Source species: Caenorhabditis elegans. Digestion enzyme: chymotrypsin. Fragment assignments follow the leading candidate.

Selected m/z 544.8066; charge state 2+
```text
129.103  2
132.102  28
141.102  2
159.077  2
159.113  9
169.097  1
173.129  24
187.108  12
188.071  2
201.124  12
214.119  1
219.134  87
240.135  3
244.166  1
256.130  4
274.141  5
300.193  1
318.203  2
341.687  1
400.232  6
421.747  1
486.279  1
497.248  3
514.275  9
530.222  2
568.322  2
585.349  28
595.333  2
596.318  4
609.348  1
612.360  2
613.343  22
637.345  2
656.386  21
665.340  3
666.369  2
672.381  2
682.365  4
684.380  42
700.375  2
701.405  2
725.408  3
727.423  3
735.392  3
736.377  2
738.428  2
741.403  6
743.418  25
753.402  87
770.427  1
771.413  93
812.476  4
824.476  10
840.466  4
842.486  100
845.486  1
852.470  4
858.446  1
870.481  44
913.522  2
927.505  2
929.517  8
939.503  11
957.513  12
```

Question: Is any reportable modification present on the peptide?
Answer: Modifications to report: none.

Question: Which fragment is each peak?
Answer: 132.102 y1 | 219.134 y2 | 318.203 y3 | 845.486 y8 | 400.232 b4 | 514.275 b5 | 613.343 b6 | 684.380 b7 | 771.413 b8 | 870.481 b9 | 957.513 b10 | 201.124 y2-H2O | 300.193 y3-H2O | 497.248 b5-NH3 | 595.333 b6-H2O | 596.318 b6-NH3 | 666.369 b7-H2O | 753.402 b8-H2O | 852.470 b9-H2O | 939.503 b10-H2O | 486.279 a5 | 585.349 a6 | 656.386 a7 | 743.418 a8 | 842.486 a9 | 929.517 a10 | 159.077 int(AS) | 159.113 int(SV-CO) | 169.097 int(SV-H2O) | 187.108 int(SV) | 214.119 int(NV) | 256.130 int(SVS-H2O) | 274.141 int(SVS)

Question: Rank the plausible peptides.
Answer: SGVRNVASVSL [0.99]